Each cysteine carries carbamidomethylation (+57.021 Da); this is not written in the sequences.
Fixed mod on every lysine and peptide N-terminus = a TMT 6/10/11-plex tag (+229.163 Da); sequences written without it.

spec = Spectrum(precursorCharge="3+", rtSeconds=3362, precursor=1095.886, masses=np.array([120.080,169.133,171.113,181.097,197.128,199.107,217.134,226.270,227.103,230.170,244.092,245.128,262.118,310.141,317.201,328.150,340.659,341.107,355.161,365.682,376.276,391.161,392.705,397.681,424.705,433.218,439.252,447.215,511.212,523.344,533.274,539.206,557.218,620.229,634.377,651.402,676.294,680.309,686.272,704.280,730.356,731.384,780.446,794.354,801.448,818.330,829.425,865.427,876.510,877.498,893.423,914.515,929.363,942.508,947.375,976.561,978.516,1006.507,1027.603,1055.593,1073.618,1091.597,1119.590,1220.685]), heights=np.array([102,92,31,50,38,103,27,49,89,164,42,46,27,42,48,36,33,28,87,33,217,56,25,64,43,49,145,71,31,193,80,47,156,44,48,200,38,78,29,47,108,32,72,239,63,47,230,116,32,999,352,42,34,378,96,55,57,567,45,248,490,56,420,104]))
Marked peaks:
y1 376.276
y2 523.344
y3 651.402
y4 780.446
y5 877.498
y5^2 439.252
y6 976.561
y7 1073.618
y8 1220.685
b1 317.201
b3 533.274
b4 680.309
b5 794.354
b6 893.423
b7 1006.507
b8 1119.590
y3-NH3 634.377
b5-CH4SO 730.356
b6-CH4SO 829.425
b7-CH4SO 942.508
b8-CH4SO 1055.593
a6 865.427
a7 978.516
a8 1091.597
int. PV-CO 169.133
int. PT-CO 171.113
int. PT-H2O 181.097
int. PV 197.128
int. PT 199.107
int. FP-CO 217.134
int. PE 227.103
int. NE 244.092
int. FP 245.128
int. FN 262.118
int. PTE-H2O 310.141
int. PTE 328.150
int. PEQ 355.161
int. FNE 391.161
int. PTEGGD 557.218
immonium F 120.080
intact tag 230.170
Possible identities:
1. SSEM[Oxidation]NVLIPTEGGDFNEFPVPEQFK, probability 99%
Monoisotopic mass: 3284.6317 Da
Protein: Adenylyl cyclase-associated protein 1 (CAP1, Q01518)
Protein's organism: Homo sapiens
Precursor neutral mass: 3284.636 Da
Residues whose order the peaks leave open: S2-E3, P9-E17

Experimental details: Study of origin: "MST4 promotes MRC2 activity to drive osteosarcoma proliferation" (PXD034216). Taxonomy: Homo sapiens. Sample details: strain: SaOS-2; material: osteosarcoma cells; tmt mix: MST4 overexpression and empty vector control, three replicates each. The proteins underwent trypsin digestion. Instrument: Orbitrap Fusion, HCD.